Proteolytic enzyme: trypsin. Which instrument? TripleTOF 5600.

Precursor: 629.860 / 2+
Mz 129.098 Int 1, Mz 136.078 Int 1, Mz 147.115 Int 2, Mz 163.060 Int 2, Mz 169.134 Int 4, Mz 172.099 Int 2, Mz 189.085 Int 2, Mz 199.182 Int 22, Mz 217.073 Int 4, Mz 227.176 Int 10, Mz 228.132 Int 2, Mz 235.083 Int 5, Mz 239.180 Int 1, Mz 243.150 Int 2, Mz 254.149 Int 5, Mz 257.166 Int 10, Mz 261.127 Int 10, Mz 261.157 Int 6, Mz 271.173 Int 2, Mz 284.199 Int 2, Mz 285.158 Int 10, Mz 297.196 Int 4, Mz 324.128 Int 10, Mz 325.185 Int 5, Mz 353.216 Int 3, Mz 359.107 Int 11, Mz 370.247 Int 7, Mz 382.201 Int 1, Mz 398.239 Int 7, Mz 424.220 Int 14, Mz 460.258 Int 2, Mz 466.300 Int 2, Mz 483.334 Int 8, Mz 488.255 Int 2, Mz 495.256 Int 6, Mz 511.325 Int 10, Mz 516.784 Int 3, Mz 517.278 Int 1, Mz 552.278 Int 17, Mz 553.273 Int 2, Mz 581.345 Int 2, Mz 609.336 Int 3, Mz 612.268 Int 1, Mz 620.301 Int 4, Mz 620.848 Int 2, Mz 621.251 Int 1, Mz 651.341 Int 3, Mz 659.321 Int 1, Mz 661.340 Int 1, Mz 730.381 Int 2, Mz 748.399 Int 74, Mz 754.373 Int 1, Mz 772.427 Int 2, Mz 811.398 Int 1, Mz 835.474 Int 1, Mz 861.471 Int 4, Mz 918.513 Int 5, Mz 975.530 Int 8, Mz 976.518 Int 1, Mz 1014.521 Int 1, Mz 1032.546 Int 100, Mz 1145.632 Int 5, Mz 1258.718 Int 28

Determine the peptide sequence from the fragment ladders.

The precursor ion at m/z 629.860 carries charge 2+, so its neutral mass is 1257.705 Da.

The y ladder begins at 19.018 (water plus a proton) and is read from the C-terminus:
y1 147.115: +128.097 = K
y(n) 261.157: +114.042 = perhaps N, or G + G
y(n) 424.220: +163.063 = Y
y(n) 495.256: +71.036 = A
y(n) 552.278: +57.022 = G
y(n) 651.341: +99.063 = V
y(n) 748.399: +97.058 = P
y(n) 861.471: +113.072 = L/I
y(n) 975.530: +114.059 = perhaps N, or G + G
y(n) 1032.546: +57.016 = G
y(n) 1145.632: +113.086 = L/I
Mass difference, last y ion to MH+: 113.08 = L/I

With a proton (1.007) as the starting point, the b ladder from the N-terminus reads:
b2 227.176: +226.169 = perhaps L/I + L/I
b3 284.199: +57.023 = G
b(n) 398.239: +114.040 = perhaps N, or G + G
b(n) 511.325: +113.086 = L/I

These steps get as far as LLG[114.040 Da]LPVGAY[114.042 Da]K, leaving the gaps open. Mass does not tell L from I, so L stands for either.

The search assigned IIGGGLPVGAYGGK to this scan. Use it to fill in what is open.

114.040 = GG (calculated 114.043)
114.042 = GG (calculated 114.043)
Its calculated mass is 1257.708 Da, and the precursor gives 1257.705.

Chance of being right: 0.99
Ions assigned: y12+ (1032.546), y8+ (748.399), prec+ (1258.718), a2+ (199.182), y6+ (552.278), y4+ (424.220), int. IGGG (285.158), b6+ (511.325), b2+ (227.176), a6+ (483.334), y11+ (975.530), a5+ (370.247), b5+ (398.239), y5+ (495.256), y3+ (261.157), int. PVG (254.149), y13+ (1145.632), int. GGLP (325.185), y10+ (918.513), y9+ (861.471), y7+ (651.341), y12++ (516.784), y1+ (147.115), b3+ (284.199), int. PVGAY (488.255), prec-H2O++ (620.848), Imm-Y (136.078)